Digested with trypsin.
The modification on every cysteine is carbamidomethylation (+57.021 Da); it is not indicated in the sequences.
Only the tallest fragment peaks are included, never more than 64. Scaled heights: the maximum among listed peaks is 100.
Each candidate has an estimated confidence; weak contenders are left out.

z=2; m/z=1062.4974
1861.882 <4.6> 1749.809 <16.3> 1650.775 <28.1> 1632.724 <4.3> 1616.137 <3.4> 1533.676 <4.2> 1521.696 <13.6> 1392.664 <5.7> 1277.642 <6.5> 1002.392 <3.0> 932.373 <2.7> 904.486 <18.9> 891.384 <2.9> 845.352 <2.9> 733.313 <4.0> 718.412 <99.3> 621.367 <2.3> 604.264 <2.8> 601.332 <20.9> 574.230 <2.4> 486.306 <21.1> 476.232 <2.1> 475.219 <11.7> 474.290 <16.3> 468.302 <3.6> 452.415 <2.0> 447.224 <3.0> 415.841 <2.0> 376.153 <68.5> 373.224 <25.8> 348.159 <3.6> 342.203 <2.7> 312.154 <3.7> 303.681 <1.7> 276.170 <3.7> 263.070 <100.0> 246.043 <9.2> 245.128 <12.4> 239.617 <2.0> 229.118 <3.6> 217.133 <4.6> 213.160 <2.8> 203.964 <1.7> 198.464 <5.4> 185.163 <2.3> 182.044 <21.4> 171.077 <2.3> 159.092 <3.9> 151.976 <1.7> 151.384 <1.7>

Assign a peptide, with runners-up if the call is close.
1. DM[+15.9949]IVEEDTAEAWPFKLDV: 0.99

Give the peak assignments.
imm(W) (159.092), int IV-28 (185.163), int IV (213.160), int PF-28 (217.133), int VE (229.118), int PF (245.128), b2 (263.070), int FK (276.170), b3-64 (312.154), int IVE (342.203), a3 (348.159), int PFK (373.224), b3 (376.153), a4 (447.224), y4 (474.290), b4 (475.219), int PFKL (486.306), int PFKLD (601.332), b5 (604.264), y5 (621.367), y6 (718.412), b6 (733.313), y7 (904.486), b9-18 (1002.392), y14-17 (1632.724)